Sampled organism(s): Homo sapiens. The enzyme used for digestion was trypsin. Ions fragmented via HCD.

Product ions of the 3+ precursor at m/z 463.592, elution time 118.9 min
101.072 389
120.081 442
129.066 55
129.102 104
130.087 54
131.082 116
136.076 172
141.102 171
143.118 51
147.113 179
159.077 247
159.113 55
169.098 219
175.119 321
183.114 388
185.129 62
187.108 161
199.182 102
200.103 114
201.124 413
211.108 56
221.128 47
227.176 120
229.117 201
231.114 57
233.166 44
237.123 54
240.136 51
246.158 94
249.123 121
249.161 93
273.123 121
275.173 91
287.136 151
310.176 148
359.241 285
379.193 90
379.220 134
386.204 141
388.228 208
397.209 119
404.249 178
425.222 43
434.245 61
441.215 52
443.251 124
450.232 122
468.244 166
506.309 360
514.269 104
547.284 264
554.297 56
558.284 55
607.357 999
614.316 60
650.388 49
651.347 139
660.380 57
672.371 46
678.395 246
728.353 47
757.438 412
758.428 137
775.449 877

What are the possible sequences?
EVVSAQPATFLAR
Confidence: almost certain, 99%

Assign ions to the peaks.
y5 (607.357), y7 (775.449), immonium F (120.081), a2 (201.124), y7-H2O (757.438), immonium Q (101.072), y4 (506.309), y1 (175.119), y3 (359.241), int. SA (159.077), y6 (678.395), int. PA (169.098), y7^2 (388.228), b2 (229.117), int. PA-CO (141.102), b5-H2O (468.244), int. VS (187.108), int. SAQ (287.136), b3-H2O (310.176), int. VSAQ (386.204), y7-NH3 (758.428), y7-H2O^2 (379.220), y8-H2O^2 (443.251), int. TF (249.123), b4-H2O (397.209), int. SA-CO (131.082), int. AQ (200.103), y2 (246.158), int. LA (185.129), b6 (614.316), y6-H2O (660.380), int. TF-H2O (231.114), b2-H2O (211.108), int. VS-CO (159.113), int. TF-CO (221.128)